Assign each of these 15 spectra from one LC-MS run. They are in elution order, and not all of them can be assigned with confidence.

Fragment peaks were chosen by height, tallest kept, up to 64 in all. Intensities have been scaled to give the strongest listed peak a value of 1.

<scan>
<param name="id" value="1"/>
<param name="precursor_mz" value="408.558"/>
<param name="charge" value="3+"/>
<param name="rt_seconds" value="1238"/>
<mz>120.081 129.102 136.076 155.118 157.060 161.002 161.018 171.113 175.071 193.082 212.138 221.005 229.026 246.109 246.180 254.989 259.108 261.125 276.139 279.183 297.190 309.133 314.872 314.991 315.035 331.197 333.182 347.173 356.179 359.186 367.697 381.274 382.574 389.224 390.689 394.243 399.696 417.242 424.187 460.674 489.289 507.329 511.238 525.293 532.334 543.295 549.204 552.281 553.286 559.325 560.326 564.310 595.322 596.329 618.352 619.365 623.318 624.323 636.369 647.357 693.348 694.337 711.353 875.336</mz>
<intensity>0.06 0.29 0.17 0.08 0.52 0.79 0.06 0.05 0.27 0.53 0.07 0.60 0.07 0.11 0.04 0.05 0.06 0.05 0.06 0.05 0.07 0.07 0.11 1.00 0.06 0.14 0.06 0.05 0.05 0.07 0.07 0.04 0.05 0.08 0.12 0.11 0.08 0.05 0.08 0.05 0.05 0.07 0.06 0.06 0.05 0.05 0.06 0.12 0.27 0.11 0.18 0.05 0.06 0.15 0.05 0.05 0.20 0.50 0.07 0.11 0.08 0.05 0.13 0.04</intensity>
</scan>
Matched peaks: 331.197 -> y3 +PSK | 297.190 -> b3 +KPA | 394.243 -> b4 +P | 507.329 -> b5 +I | 636.369 -> b6 +E | 129.102 -> y1-H2O | 279.183 -> b3-H2O | 618.352 -> b6-H2O
Suggested sequence: KPAPIEQEPSK
Est. probability: 90%
Chemical formula: C54H90N14O18 | Calculated monoisotopic mass: 1222.6558 Da | Bonds covered: 5 of 10 | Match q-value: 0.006 | Protein match: Serine--tRNA ligase, cytoplasmic (SARS1, P49591) | Protein's organism: Homo sapiens

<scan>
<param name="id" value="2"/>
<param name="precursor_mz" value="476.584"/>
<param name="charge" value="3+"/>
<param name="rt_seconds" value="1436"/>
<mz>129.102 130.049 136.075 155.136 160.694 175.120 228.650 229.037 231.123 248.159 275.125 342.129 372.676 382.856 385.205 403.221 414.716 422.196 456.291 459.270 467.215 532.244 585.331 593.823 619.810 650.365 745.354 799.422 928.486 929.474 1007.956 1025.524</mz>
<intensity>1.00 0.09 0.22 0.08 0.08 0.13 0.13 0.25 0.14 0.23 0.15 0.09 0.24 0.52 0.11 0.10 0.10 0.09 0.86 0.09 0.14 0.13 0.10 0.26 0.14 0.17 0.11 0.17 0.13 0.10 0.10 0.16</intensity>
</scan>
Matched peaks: 175.120 -> y1 +R | 456.291 -> y4 +PAL | 228.650 -> y4++ | 585.331 -> y5 +E | 799.422 -> y7 +DV | 928.486 -> y8 +E | 1025.524 -> y9 +P | 403.221 -> b3 +KHH | 372.676 -> b6++ +PED | 385.205 -> b3-H2O | 342.129 -> int(PED)
Suggested sequence: KHHPEDVEPALR
Est. probability: 99%
Chemical formula: C62H98N20O19 | Calculated monoisotopic mass: 1426.7317 Da | Bonds covered: 7 of 11 | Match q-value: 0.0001 | Protein match: Aldo-keto reductase family 1 member A1 (AKR1A1, P14550) | Protein's organism: Homo sapiens

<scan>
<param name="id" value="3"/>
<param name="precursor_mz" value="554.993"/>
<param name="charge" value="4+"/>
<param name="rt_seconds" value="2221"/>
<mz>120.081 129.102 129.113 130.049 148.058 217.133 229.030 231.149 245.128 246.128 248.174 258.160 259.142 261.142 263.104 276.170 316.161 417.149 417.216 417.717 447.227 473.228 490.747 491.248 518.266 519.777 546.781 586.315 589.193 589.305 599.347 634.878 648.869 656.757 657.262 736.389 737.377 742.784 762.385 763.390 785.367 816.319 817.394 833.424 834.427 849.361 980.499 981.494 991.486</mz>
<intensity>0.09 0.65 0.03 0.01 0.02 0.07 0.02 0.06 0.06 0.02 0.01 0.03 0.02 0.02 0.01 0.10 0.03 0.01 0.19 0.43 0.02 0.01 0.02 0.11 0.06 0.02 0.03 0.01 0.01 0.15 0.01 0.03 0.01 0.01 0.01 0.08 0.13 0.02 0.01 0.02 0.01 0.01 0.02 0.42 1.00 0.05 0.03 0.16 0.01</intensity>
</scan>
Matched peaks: 656.757 -> y10++ | 742.784 -> y12++ +GD | 816.319 -> y13++ +F | 473.228 -> b4 | 586.315 -> b5 +I | 120.081 -> F immonium | 129.113 -> R immonium | 657.262 -> y10++ M+1
Suggested sequence: KEQSIFGDHRDEEEETHM
Est. probability: 60%
Probable second peptide in the scan: KFPFAANSRA/2 at m/z 554.80, with 276.170 -> b2 | 447.227 -> y4 | 518.266 -> y5 | 589.305 -> y6 | 833.424 -> y8

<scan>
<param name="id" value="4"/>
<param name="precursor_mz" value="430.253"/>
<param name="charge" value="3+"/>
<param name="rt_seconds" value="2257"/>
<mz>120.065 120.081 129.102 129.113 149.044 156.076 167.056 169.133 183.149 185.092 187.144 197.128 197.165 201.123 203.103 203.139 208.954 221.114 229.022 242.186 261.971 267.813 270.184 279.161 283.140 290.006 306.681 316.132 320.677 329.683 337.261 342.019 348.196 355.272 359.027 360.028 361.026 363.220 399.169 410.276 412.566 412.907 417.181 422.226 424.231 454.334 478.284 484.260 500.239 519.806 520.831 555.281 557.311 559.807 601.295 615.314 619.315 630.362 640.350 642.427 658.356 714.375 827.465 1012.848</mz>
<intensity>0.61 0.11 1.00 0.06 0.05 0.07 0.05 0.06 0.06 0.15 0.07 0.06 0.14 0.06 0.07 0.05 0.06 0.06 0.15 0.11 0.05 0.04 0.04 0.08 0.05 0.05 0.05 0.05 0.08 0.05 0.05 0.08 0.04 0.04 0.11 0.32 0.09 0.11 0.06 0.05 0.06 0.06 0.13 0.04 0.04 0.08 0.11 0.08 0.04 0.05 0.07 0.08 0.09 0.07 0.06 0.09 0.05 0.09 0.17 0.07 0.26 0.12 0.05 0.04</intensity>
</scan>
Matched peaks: 120.065 -> y1 +T | 221.114 -> y2 +T | 242.186 -> b2 +KL | 355.272 -> b3 +L | 454.334 -> b4 +V | 478.284 -> b9++ | 203.103 -> y2-H2O | 337.261 -> b3-H2O | 169.133 -> b3-H2O++
Suggested sequence: KLLVGNKSDLTT
Est. probability: 99%
Chemical formula: C56H101N15O19 | Calculated monoisotopic mass: 1287.7398 Da | Bonds covered: 6 of 11 | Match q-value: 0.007

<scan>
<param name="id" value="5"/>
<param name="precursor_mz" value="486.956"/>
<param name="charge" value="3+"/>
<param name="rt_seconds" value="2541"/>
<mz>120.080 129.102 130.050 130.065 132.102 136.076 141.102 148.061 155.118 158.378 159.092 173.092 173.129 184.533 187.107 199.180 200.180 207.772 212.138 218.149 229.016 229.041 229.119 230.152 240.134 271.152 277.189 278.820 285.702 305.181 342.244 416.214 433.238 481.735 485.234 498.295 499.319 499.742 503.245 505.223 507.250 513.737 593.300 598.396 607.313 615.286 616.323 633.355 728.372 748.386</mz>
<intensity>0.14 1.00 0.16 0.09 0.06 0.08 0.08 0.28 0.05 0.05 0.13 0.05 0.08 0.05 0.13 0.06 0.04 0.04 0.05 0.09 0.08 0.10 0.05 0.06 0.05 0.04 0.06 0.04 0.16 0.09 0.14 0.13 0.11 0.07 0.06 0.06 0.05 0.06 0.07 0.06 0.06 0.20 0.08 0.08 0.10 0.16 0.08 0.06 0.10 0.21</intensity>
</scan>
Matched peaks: 218.149 -> y2 +KA | 305.181 -> y3 +S | 433.238 -> y4 +Q | 633.355 -> y6 +SL | 748.386 -> y7 +D | 129.102 -> b2++ +KK | 499.319 -> b4 +IE | 598.396 -> b5 +V | 416.214 -> y4-NH3 | 616.323 -> y6-NH3
Suggested sequence: KKIEVLDSLQSKA
Est. probability: 99%
Chemical formula: C64H115N17O21 | Calculated monoisotopic mass: 1457.8453 Da | Bonds covered: 8 of 12 | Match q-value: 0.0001 | Protein match: Mitofusin-2 (MFN2, O95140) | Protein's organism: Homo sapiens

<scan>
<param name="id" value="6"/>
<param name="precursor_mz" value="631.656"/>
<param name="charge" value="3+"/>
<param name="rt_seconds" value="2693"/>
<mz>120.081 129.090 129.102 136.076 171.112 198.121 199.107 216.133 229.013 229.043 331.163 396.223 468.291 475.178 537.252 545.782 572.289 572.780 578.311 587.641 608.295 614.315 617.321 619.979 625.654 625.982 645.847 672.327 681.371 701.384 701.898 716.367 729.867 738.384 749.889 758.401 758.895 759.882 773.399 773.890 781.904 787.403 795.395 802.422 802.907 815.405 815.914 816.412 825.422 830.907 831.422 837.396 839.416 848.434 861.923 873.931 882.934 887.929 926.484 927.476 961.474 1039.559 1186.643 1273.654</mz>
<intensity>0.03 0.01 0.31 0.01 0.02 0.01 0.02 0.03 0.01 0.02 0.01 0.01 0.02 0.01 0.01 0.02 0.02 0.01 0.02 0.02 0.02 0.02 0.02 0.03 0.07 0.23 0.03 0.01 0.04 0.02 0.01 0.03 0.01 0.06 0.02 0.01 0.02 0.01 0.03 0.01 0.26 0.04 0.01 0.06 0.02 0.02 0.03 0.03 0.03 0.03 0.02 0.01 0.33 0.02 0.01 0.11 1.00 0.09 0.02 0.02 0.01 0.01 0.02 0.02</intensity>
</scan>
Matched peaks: 716.367 -> y7 | 787.403 -> y8 +A | 645.847 -> y12++ | 681.371 -> y13++ +A | 781.904 -> y15++ +SN | 839.416 -> y16++ +D | 882.934 -> y17++ +S | 216.133 -> b2 +KS | 331.163 -> b3 +D | 738.384 -> b14++ | 926.484 -> y9-NH3 | 1039.559 -> y10-NH3 | 1273.654 -> y12-NH3 | 830.907 -> y16-NH3++ | 873.931 -> y17-H2O++ | 198.121 -> b2-H2O | 199.107 -> b2-NH3 | 729.867 -> b14-NH3++ | 815.405 -> b16-NH3++ | 625.654 -> precursor-H2O+++ | 625.982 -> precursor-NH3+++ | 120.081 -> F immonium | 815.914 -> b16-NH3++ M+1 | 816.412 -> b16-NH3++ M+2
Suggested sequence: KSDSNASFLRAARAGNLD
Est. probability: 90%
Chemical formula: C78H129N27O28 | Calculated monoisotopic mass: 1891.9500 Da | Bonds covered: 8 of 17 | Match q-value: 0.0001 | Protein match: Ankyrin-2 (ANK2, Q01484) | Protein's organism: Homo sapiens

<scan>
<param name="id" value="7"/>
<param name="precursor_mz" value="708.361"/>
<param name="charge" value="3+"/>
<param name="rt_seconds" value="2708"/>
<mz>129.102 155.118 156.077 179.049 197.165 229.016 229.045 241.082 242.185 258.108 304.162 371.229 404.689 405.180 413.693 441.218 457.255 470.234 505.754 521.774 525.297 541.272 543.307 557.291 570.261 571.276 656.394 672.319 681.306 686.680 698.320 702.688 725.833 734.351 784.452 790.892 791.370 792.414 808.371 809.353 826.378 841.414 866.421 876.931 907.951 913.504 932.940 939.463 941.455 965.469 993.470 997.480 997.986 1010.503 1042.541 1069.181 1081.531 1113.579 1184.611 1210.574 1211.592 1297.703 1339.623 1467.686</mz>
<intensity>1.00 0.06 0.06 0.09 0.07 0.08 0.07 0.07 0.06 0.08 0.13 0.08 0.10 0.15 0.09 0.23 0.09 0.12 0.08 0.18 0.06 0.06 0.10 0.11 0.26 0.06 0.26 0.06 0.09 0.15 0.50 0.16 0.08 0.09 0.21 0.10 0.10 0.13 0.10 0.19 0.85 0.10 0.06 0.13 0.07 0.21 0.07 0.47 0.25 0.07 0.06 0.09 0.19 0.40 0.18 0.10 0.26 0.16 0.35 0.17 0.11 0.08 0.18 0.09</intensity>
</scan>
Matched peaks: 304.162 -> y2 +RE | 441.218 -> y3 +H | 570.261 -> y4 +E | 698.320 -> y5 +Q | 826.378 -> y6 +Q | 413.693 -> y6++ | 939.463 -> y7 +I | 470.234 -> y7++ | 1010.503 -> y8 +A | 505.754 -> y8++ | 1081.531 -> y9 +A | 541.272 -> y9++ | 1210.574 -> y10 +E | 1339.623 -> y11 +E | 1467.686 -> y12 +Q | 734.351 -> y12++ | 790.892 -> y13++ +L | 841.414 -> y14++ +T | 876.931 -> y15++ +A | 941.455 -> y16++ +E | 997.986 -> y17++ +L | 242.185 -> b2 +KL | 371.229 -> b3 +E | 543.307 -> b5 +AT | 656.394 -> b6 +L | 784.452 -> b7 +Q | 913.504 -> b8 +E | 457.255 -> b8++ | 1042.541 -> b9 +E | 521.774 -> b9++ | 1113.579 -> b10 +A | 557.291 -> b10++ | 1184.611 -> b11 +A | 1297.703 -> b12 +I | 681.306 -> y5-NH3 | 808.371 -> y6-H2O | 809.353 -> y6-NH3 | 404.689 -> y6-H2O++ | 405.180 -> y6-NH3++ | 993.470 -> y8-NH3 | 725.833 -> y12-NH3++ | 932.940 -> y16-NH3++ | 525.297 -> b5-H2O | 702.688 -> precursor-NH3+++ | 258.108 -> int(QE)
Suggested sequence: KLEATLQEEAAIQQEHRE
Est. probability: 99%
Chemical formula: C89H147N27O33 | Calculated monoisotopic mass: 2122.0655 Da | Bonds covered: 16 of 17 | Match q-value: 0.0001 | Protein match: Mitochondrial proton/calcium exchanger protein (LETM1, O95202) | Protein's organism: Homo sapiens

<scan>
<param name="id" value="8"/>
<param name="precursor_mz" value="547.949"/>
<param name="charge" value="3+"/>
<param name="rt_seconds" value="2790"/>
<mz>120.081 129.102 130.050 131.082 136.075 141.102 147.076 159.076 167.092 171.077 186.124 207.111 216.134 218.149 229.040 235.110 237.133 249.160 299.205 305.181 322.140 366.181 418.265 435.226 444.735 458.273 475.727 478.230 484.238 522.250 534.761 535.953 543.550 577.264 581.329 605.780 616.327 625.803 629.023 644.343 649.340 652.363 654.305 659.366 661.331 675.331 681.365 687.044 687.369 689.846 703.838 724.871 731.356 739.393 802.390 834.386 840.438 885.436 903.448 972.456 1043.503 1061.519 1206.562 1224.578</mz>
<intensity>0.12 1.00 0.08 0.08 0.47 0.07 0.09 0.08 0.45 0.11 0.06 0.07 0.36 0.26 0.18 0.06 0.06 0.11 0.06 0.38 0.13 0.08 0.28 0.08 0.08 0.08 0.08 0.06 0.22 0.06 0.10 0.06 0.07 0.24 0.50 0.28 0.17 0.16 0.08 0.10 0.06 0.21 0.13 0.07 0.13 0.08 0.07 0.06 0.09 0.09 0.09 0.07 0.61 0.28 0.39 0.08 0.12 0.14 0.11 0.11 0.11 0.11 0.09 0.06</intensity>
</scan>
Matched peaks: 218.149 -> y2 +KA | 305.181 -> y3 +S | 418.265 -> y4 +I | 581.329 -> y5 +Y | 652.363 -> y6 +A | 739.393 -> y7 +S | 840.438 -> y8 +T | 186.124 -> b2 +KG | 299.205 -> b3 +L | 616.327 -> b6 +STE | 731.356 -> b7 +D | 366.181 -> b7++ | 802.390 -> b8 +A | 903.448 -> b9 +T | 1061.519 -> b11 +SA | 1224.578 -> b12 +Y | 141.102 -> b3-H2O++ | 885.436 -> b9-H2O | 972.456 -> b10-H2O | 1043.503 -> b11-H2O | 522.250 -> b11-H2O++ | 1206.562 -> b12-H2O | 703.838 -> b14-H2O++ | 131.082 -> int(SA-CO) | 159.076 -> int(SA) | 216.134 -> int(SK) | 322.140 -> int(SAY) | 136.075 -> Y immonium
Suggested sequence: KGLSTEDATSAYISKA
Est. probability: 99%
Chemical formula: C70H116N18O27 | Calculated monoisotopic mass: 1640.8257 Da | Bonds covered: 11 of 15 | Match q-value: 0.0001 | Protein match: Acyl-CoA-binding domain-containing protein 7 (ACBD7, Q8N6N7) | Protein's organism: Homo sapiens

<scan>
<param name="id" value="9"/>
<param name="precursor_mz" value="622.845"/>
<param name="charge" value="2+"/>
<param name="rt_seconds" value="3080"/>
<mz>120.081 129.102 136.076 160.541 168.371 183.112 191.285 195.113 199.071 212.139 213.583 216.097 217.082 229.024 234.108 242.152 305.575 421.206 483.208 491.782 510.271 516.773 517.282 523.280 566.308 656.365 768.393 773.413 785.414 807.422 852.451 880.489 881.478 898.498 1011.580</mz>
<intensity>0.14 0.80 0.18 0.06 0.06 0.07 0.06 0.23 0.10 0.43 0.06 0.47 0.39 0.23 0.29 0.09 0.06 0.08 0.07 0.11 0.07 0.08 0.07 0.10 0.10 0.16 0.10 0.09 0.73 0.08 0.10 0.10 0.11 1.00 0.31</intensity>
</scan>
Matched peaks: 234.108 -> y2 +QS | 656.365 -> b6 | 785.414 -> b7 +E | 898.498 -> b8 +L | 1011.580 -> b9 +I | 216.097 -> y2-H2O | 217.082 -> y2-NH3 | 183.112 -> b2-NH3 | 768.393 -> b7-NH3 | 880.489 -> b8-H2O | 881.478 -> b8-NH3 | 242.152 -> int(IQ)
Suggested sequence: KAQQSLELIQS
Est. probability: 90%
Chemical formula: C53H93N15O19 | Calculated monoisotopic mass: 1243.6772 Da | Bonds covered: 4 of 10 | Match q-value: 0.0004 | Protein match: Kinectin (KTN1, Q86UP2) | Protein's organism: Homo sapiens

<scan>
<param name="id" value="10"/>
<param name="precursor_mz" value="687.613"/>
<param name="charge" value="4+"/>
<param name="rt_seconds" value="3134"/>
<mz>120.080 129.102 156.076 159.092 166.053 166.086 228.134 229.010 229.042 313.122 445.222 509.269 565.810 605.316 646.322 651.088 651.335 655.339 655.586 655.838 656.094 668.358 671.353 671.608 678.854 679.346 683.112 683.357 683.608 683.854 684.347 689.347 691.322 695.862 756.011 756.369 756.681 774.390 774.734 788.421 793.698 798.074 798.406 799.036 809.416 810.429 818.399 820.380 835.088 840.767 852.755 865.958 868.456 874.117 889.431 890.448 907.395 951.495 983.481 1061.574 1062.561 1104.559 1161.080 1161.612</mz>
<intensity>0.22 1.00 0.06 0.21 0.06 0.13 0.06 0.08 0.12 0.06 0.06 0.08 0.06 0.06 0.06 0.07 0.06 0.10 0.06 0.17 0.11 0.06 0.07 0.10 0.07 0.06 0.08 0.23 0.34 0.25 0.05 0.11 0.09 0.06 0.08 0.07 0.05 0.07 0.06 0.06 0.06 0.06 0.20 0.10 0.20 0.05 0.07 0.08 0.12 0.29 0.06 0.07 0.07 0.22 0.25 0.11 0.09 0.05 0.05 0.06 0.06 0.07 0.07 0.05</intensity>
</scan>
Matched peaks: 818.399 -> y6 | 889.431 -> y7 +A | 445.222 -> y7++ | 509.269 -> y8++ +K | 565.810 -> y9++ +I | 1104.559 -> y18++ | 1161.080 -> y19++ +I | 774.390 -> y19+++ | 798.074 -> y20+++ +A | 840.767 -> y21+++ +Q | 655.586 -> y22++++ +V | 809.416 -> b14++ | 865.958 -> b15++ +I | 129.102 -> y1-H2O | 671.353 -> y5-H2O | 683.112 -> precursor-H2O++++ | 683.357 -> precursor-NH3++++ | 120.080 -> F immonium | 655.838 -> y22++++ M+1 | 656.094 -> y22++++ M+2 | 683.608 -> precursor-NH3++++ M+1 | 683.854 -> precursor-NH3++++ M+2
Suggested sequence: KVQAINVSSRFEEEIKAEQEERK
Est. probability: 90%
Chemical formula: C117H195N35O41 | Calculated monoisotopic mass: 2746.4250 Da | Bonds covered: 9 of 22 | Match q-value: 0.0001 | Protein match: EF-hand domain-containing protein D2 (EFHD2, Q96C19) | Protein's organism: Homo sapiens

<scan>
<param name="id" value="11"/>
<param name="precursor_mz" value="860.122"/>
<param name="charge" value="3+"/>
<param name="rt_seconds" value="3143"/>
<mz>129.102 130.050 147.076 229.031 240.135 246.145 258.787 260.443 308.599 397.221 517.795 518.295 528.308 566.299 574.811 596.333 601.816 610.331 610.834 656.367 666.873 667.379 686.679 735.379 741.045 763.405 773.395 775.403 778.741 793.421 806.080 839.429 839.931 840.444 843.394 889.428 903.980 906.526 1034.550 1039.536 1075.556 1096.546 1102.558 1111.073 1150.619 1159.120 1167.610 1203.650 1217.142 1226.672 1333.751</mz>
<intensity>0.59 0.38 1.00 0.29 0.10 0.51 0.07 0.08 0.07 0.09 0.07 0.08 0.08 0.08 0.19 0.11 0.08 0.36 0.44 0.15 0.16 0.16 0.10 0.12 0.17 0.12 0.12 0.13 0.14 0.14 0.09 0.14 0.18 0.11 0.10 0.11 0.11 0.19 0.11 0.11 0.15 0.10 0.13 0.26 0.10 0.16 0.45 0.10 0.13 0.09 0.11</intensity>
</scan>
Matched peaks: 147.076 -> y1 +Q | 246.145 -> y2 +V | 566.299 -> y10++ | 528.308 -> b5 | 656.367 -> b6 +Q | 793.421 -> b7 +H | 397.221 -> b7++ | 906.526 -> b8 +I | 517.795 -> b9++ +Q | 574.811 -> b10++ +N | 610.331 -> b11++ +A | 666.873 -> b12++ +I | 839.429 -> b15++ +DTE | 130.050 -> y1-NH3 | 1217.142 -> y22-NH3++ | 240.135 -> b2-NH3 | 601.816 -> b11-NH3++ | 518.295 -> b9++ M+1 | 610.834 -> b11++ M+1 | 667.379 -> b12++ M+1 | 839.931 -> b15++ M+1
Suggested sequence: KQASIQHIQNAIDTEKSQQALVQ
Est. probability: 99%
Chemical formula: C109H184N34O38 | Calculated monoisotopic mass: 2577.3511 Da | Bonds covered: 12 of 22 | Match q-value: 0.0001 | Protein match: ATP synthase peripheral stalk subunit b, mitochondrial (ATP5PB, P24539) | Protein's organism: Homo sapiens

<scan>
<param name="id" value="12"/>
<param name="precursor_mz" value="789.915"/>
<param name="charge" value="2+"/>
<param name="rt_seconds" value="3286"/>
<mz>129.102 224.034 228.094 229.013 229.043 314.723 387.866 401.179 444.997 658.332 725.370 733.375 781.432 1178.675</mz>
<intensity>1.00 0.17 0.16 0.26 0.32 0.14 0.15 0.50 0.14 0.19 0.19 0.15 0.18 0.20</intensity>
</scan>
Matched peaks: 401.179 -> y5 | 1178.675 -> b11
Suggested sequence: KIGSLDNITHVPGGGN
Est. probability: 60%

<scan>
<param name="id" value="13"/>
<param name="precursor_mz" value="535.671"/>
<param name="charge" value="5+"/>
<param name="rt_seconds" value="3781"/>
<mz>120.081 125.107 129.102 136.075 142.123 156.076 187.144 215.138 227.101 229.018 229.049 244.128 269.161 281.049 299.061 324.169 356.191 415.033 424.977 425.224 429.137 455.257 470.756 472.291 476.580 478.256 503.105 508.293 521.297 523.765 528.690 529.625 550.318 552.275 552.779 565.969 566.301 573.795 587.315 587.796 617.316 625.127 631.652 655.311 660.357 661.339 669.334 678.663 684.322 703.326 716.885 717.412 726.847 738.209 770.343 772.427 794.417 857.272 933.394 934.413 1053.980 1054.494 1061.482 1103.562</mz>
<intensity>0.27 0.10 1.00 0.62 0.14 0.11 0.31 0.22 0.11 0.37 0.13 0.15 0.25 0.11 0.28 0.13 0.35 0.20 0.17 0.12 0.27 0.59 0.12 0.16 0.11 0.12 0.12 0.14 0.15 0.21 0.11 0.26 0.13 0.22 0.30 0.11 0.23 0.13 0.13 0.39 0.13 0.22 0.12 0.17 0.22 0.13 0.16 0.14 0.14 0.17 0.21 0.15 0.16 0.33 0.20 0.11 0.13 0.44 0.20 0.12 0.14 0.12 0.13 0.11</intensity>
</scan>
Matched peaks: 269.161 -> y2 +HL | 356.191 -> y3 +S | 455.257 -> y4 +V | 717.412 -> b6 | 523.765 -> b9++ +EEA | 1103.562 -> b10 +G | 552.275 -> b10++ | 587.796 -> b11++ +A | 669.334 -> b12++ +Y | 726.847 -> b13++ +D | 1053.980 -> b20++ | 120.081 -> F immonium | 136.075 -> Y immonium | 552.779 -> b10++ M+1
Suggested sequence: KIFRDGEEAGAYDGPRTADGIVSHL
Est. probability: 90%
Chemical formula: C116H180N34O39 | Calculated monoisotopic mass: 2673.3147 Da | Bonds covered: 10 of 24 | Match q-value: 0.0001 | Protein match: Protein disulfide-isomerase A3 (PDIA3, P30101) | Protein's organism: Homo sapiens

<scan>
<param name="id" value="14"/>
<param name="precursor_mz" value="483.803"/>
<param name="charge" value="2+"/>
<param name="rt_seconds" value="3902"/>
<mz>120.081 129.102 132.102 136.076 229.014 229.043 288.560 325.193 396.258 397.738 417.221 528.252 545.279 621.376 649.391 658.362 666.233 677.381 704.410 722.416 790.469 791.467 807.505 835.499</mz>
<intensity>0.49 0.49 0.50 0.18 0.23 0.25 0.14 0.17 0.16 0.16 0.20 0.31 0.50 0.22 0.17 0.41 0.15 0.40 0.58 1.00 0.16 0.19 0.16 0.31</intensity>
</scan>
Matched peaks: 132.102 -> y1 +L | 396.258 -> b4 | 722.416 -> b8 | 835.499 -> b9 +I | 704.410 -> b8-H2O | 807.505 -> a9
Suggested sequence: KGPLPAGTIL
Est. probability: 90%
Chemical formula: C45H79N11O12 | Calculated monoisotopic mass: 965.5910 Da | Bonds covered: 3 of 9 | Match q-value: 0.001 | Protein match: Host cell factor 1 (HCFC1, P51610) | Protein's organism: Homo sapiens
Probable second peptide in the scan: M[+15.9949]IRFILIQNRAG/3 at m/z 483.28, with 417.221 -> y4 | 545.279 -> y5 | 658.362 -> y6 | 677.381 -> b5

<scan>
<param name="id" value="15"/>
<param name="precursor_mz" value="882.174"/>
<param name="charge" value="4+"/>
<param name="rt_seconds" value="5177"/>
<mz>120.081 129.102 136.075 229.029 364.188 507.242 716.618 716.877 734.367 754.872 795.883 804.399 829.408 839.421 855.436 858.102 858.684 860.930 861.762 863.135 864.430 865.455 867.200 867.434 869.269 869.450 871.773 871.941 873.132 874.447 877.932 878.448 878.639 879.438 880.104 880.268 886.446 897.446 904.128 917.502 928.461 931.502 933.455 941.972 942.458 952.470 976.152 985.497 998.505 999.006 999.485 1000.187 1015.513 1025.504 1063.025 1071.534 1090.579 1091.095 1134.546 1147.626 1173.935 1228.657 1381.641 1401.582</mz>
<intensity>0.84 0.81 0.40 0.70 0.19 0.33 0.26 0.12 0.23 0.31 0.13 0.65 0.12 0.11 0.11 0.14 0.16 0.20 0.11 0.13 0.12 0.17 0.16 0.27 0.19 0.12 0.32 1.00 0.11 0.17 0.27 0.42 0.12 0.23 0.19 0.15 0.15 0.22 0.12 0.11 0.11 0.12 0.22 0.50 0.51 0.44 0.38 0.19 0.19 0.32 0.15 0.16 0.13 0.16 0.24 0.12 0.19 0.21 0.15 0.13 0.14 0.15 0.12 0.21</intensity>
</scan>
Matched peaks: 507.242 -> y5 | 734.367 -> y7 +NI | 897.446 -> y8 +Y | 1025.504 -> y10 +GA | 754.872 -> b14++ | 804.399 -> b15++ +V | 877.932 -> b16++ +F | 941.972 -> b17++ +Q | 998.505 -> b18++ +L | 1063.025 -> b19++ +E | 879.438 -> y8-H2O | 795.883 -> b15-NH3++ | 933.455 -> b17-NH3++ | 120.081 -> F immonium | 136.075 -> Y immonium | 999.006 -> b18++ M+1
Suggested sequence: KVTGTLDANRSSYDVFQLEFNDGAYNIKDSTG
Est. probability: 90%
Chemical formula: C153H233N41O55 | Calculated monoisotopic mass: 3524.6696 Da | Bonds covered: 10 of 31 | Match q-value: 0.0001 | Protein match: Fascin (FSCN1, Q16658) | Protein's organism: Homo sapiens

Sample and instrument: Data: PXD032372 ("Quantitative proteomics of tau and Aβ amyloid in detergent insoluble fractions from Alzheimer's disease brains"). This one is from Homo sapiens. Recorded for this sample: material: frontal cortex; clinical group: Alzheimer's disease. The sample was digested using Lys-N. Spectra were recorded on Orbitrap Eclipse using HCD fragmentation.